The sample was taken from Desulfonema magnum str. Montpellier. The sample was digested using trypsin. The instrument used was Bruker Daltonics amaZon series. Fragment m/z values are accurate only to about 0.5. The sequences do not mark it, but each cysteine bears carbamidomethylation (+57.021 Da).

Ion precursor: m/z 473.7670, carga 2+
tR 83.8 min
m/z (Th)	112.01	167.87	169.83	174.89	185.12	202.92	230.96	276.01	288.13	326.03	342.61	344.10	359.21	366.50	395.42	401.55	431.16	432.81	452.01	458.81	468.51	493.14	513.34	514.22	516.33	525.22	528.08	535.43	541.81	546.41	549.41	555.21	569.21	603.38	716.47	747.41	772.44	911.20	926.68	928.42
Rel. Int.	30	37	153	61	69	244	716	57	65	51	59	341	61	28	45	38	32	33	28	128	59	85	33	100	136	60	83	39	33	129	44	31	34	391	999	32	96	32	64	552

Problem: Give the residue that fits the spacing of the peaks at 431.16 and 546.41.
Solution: Taking the difference yields 115.25, in agreement with aspartate (D), residue mass 115.03.

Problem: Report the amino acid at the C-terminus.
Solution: R (arginine).

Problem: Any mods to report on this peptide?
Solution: Negative.

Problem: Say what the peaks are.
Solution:
* 288.13 = y2
* 516.33 = y4
* 603.38 = y5
* 716.47 = y6
* 230.96 = b2
* 344.10 = b3
* 431.16 = b4
* 546.41 = b5
* 772.44 = b7
* 528.08 = b5-18
* 202.92 = a2

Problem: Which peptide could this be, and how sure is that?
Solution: TELSDIIR
How sure: 98%
Other candidates: none found

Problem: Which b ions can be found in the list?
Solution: b2, b3, b4, b5 and b7.

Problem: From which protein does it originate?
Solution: DUF1566 (dnm_003280, A0A975BEP1), residues 262 to 269; it is shared, with other genes numbering 1.